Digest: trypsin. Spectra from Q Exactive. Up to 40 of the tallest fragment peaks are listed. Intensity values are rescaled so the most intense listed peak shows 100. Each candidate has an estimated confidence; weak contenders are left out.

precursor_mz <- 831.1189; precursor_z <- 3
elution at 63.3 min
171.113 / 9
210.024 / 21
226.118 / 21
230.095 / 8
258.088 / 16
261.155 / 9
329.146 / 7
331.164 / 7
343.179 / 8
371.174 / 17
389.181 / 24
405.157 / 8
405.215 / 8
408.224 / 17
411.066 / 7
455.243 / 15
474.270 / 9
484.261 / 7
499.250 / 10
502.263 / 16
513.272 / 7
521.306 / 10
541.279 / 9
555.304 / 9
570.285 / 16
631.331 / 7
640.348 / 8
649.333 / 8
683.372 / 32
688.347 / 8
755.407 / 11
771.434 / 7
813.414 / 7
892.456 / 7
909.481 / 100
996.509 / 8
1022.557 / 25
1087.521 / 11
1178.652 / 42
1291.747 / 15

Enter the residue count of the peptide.
It contains 22 residues.

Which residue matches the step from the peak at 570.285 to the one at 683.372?
The difference is 113.087, which corresponds to leucine or isoleucine (L/I), residue mass 113.084.

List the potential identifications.
#1 AVAQEAIFPC[Carbamidomethyl]ILGVLPQYIFNK [0.99]

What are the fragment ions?
y_7 = 909.481; y_10 = 1178.652; b_7 = 683.372; y_8 = 1022.557; internal PQY = 389.181; internal PQ = 226.118; internal PC[Carbamidomethyl]I = 371.174; y_3 = 408.224; internal LPQY = 502.263; internal PC[Carbamidomethyl] = 258.088; b_6 = 570.285; y_7++ = 455.243; y_11 = 1291.747; b_10 = 1087.521; y_4 = 521.306; b_5 = 499.250; y_2 = 261.155; internal PC[Carbamidomethyl]ILG = 541.279; b_2 = 171.113; internal QYI = 405.215; internal FPC[Carbamidomethyl] = 405.157; internal PC[Carbamidomethyl]ILGV = 640.348; internal PQYIF = 649.333; internal PC[Carbamidomethyl]-CO = 230.095; b_8-NH3 = 813.414; internal AQE = 329.146; y_7-NH3 = 892.456; internal PC[Carbamidomethyl]IL = 484.261

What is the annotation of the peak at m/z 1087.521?
m/z 1087.521, ion b_10, the first 10 residues (AVAQEAIFPC), charge 1+.